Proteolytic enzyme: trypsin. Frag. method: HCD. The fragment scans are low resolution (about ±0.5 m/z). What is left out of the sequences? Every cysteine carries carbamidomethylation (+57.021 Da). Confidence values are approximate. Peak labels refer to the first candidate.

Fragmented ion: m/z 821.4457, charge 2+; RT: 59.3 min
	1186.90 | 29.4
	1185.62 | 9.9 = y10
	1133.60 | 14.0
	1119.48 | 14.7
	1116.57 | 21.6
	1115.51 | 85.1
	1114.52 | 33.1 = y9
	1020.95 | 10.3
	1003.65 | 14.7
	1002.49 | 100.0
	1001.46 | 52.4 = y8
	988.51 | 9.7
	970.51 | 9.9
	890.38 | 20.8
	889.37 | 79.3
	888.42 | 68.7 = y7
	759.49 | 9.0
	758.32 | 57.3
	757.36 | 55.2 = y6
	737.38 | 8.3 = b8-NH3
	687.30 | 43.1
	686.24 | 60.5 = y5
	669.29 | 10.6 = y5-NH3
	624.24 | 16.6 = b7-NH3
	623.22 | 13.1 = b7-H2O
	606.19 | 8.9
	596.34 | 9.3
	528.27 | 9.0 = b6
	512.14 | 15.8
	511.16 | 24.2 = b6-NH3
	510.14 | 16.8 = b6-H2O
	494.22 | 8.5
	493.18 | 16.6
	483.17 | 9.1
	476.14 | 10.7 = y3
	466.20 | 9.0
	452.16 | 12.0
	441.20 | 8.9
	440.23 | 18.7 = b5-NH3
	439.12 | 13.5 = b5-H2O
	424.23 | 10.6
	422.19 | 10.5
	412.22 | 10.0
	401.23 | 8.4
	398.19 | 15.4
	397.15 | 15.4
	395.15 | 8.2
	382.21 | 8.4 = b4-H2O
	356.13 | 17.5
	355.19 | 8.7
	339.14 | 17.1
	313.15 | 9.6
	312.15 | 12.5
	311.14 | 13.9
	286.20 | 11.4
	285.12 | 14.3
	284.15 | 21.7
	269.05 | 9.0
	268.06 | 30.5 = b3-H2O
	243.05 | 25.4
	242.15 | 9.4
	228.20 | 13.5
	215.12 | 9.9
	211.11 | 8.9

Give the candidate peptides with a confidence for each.
ATLNGALLMAPIWDR (0.99)

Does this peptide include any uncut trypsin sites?
The peptide contains none.

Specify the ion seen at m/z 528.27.
That peak, m/z 528.27, is b6: the first 6 residues (ATLNGA), charge 1+.

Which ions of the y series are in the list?
y3, y5, y6, y7, y8, y9 and y10.